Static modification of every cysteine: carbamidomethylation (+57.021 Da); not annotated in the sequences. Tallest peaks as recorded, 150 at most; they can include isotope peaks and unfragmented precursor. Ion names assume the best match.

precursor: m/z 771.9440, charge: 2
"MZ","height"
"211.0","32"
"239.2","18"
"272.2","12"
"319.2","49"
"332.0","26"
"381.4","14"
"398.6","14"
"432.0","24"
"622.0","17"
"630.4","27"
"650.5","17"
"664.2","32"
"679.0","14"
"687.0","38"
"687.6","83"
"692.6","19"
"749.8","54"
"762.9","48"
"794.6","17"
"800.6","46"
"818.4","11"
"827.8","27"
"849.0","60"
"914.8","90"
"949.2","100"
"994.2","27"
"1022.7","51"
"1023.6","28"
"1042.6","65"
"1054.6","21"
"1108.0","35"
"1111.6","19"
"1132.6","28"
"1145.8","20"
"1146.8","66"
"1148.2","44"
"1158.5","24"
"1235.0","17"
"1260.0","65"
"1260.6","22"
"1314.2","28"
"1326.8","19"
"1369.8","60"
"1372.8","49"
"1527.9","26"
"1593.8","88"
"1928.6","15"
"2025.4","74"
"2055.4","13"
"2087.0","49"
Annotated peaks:
y3	319.2
y6	650.5
y7	749.8
y8^2	432.0
y11	1145.8
y12	1260.0
y12^2	630.4
y13	1372.8
y13^2	687.0
b4	398.6
b8	794.6
b11	1111.6
b4-NH3	381.4
p-H2O^2	762.9
Peptide call: AVLNPDALVAFLTAK
Confidence: very strong, 99%
Theoretical neutral mass: 1541.8817 Da
Matched intensity: 25%
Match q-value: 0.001
Source protein: Fumarate hydratase class I (fumA, A0A975BB58)
Residues: 199-213
Taxon: Desulfonema limicola
Neutral mass: 1541.873 Da
Stretches of unproven order: A1-V2, P5-A7, A10-F11, T13-K15

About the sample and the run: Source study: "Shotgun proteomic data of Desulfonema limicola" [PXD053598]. Biological source: Desulfonema limicola str. Jadebusen. The sample: strain: Jadebusen; material: cells; extract: whole-cell urea/thiourea lysate, tryptic in-solution digest (shotgun). The enzyme used for digestion was trypsin. The mass spectrometer used for acquisition was Bruker Daltonics amaZon series. Fragment tolerance: 0.5 m/z.